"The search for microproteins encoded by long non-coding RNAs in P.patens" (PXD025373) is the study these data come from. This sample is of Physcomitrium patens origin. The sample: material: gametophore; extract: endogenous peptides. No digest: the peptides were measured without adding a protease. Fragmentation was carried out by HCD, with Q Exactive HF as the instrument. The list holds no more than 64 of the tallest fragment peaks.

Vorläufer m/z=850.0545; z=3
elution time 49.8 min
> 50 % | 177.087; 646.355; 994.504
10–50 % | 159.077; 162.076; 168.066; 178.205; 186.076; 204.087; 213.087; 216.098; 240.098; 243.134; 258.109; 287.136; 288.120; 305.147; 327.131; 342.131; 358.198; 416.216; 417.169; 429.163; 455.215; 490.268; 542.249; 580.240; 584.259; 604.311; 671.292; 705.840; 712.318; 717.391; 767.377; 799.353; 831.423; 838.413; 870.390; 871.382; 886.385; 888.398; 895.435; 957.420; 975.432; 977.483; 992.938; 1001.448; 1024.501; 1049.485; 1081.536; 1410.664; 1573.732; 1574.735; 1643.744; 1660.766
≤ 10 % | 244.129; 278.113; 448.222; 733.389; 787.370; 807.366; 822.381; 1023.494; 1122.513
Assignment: FDKVNYAGVSTNNYSPDELEQSA (almost certain, 99%)
Monoisotopic mass: 2547.1401 Da; Precursor error: +0.6 ppm; Explained intensity: 71%; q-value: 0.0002; Precursor neutral mass: 2547.142 Da; Order not fixed by the main ion series: F1-V4, T11-N13, P16-E18, L19-E20, S22-A23
Peaks accounted for:
159.077: y2-H2O
177.087: y2
213.087: PD internal
216.098: TN internal
240.098: EQ-H2O internal
243.134: EL internal
244.129: DK internal
258.109: EQ internal
278.113: NY internal
287.136: y3-H2O
288.120: y3-NH3
305.147: y3
342.131: PDE internal
429.163: SPDE internal
448.222: b8++
455.215: PDEL internal
490.268: b4
584.259: PDELE internal
604.311: b5
705.840: b13++
712.318: PDELEQ internal
767.377: b6
787.370: b14++
822.381: b15-NH3++
838.413: b7
870.390: y8-H2O
888.398: y8
895.435: b8
957.420: y9-H2O
975.432: y9
977.483: b9-NH3
992.938: b18-NH3++
994.504: b9
1001.448: b18++
1049.485: b19-NH3++
1081.536: b10
1122.513: b20++
1410.664: b13
1573.732: b14
1574.735: b14 13C
1643.744: b15-NH3
1660.766: b15